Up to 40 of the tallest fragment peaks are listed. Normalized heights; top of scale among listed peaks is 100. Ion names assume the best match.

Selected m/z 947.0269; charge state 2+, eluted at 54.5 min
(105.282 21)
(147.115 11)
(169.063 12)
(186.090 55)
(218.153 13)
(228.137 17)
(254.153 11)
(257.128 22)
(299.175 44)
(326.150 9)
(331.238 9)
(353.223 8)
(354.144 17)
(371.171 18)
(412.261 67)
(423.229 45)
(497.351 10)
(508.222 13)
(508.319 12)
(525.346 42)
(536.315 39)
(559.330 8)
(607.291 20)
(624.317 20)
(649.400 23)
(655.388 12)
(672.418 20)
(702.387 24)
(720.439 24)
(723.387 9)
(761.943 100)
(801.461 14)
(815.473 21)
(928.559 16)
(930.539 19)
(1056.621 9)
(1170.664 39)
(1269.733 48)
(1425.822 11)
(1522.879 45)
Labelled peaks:
* 147.115 = y_1 +K
* 218.153 = y_2 +A
* 331.238 = y_3 +L
* 702.387 = y_6 +NQE
* 815.473 = y_7 +L
* 928.559 = y_8 +L
* 1056.621 = y_9 +Q
* 1170.664 = y_10 +N
* 1269.733 = y_11 +V
* 1425.822 = y_13 +GV
* 1522.879 = y_14 +P
* 761.943 = y_14^2+
* 186.090 = b_2 +GQ
* 257.128 = b_3 +A
* 371.171 = b_4 +N
* 624.317 = b_7 +PGV
* 723.387 = b_8 +V
* 169.063 = b_2-17
* 354.144 = b_4-17
* 508.222 = b_6-17
* 607.291 = b_7-17
* 228.137 = internal LN
* 254.153 = internal PGV
* 353.223 = internal PGVV
Matches:
  GQANPGVVNQLLNQELAK - near certain
PTMs: none | Molecular formula: C81H137N25O27 | Theoretical neutral mass: 1892.0116 Da | Matched intensity: 58% | Backbone bonds with an ion: 13 of 17 | Protein: Aspartyl/glutamyl-tRNA(Asn/Gln) amidotransferase subunit B (gatB, A0AAW9JTS0) | Taxon: Carnobacterium maltaromaticum | Neutral mass: 1892.039 Da | Order taken from the database: G1-Q2, G6-V7, N13-E15

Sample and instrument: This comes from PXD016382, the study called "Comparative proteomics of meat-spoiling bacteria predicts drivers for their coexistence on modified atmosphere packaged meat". Sample conditions: material: bacterial cells; medium: meat simulation medium; time: exponential growth phase. Enzyme used for proteolysis: trypsin. Run on Q Exactive HF-X, fragmented with HCD.